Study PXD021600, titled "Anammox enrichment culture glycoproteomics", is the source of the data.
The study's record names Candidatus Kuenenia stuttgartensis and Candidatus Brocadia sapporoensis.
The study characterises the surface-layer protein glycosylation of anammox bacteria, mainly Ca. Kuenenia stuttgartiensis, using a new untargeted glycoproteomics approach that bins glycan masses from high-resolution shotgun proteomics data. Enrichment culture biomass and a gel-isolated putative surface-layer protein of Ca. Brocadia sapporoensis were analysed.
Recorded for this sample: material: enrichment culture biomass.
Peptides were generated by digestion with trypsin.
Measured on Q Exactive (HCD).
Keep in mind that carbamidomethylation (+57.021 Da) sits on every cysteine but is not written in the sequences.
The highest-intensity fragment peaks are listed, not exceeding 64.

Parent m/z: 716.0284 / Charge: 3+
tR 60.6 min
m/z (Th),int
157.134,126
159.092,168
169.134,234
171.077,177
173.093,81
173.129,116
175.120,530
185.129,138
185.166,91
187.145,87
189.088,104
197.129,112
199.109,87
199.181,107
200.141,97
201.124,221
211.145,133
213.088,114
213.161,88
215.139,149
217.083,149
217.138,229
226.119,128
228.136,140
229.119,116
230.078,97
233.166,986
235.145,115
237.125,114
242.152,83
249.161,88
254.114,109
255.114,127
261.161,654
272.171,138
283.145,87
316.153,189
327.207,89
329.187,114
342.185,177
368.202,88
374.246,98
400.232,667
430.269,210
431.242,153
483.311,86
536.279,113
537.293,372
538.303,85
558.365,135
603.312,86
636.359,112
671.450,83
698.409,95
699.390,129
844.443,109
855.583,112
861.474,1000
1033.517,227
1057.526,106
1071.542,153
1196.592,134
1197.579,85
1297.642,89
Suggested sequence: FLLASTSETYGDPQVHPQR, 0.99
PTMs: none
Precursor mass error: +6.7 ppm
Intensity explained: 55%
Neutral mass: 2145.063 Da
Stretches of unproven order: F1-L2, A4-E8, G11-D12, P13-Q14, P17-Q18
Peak annotations:
mz,ion
157.13,int. LA-CO
171.08,int. ST-H2O
175.12,y1
185.13,int. LA
189.09,int. ST
200.14,int. QV-CO
213.09,int. DP
217.08,int. SE
226.12,int. PQ
228.14,int. QV
233.17,a2
261.16,b2
374.25,b3
400.23,y3
431.24,y7(2+)
537.29,y4
636.36,y5
844.44,y7-NH3
861.47,y7
1033.52,y9
1196.59,y10
1297.64,y11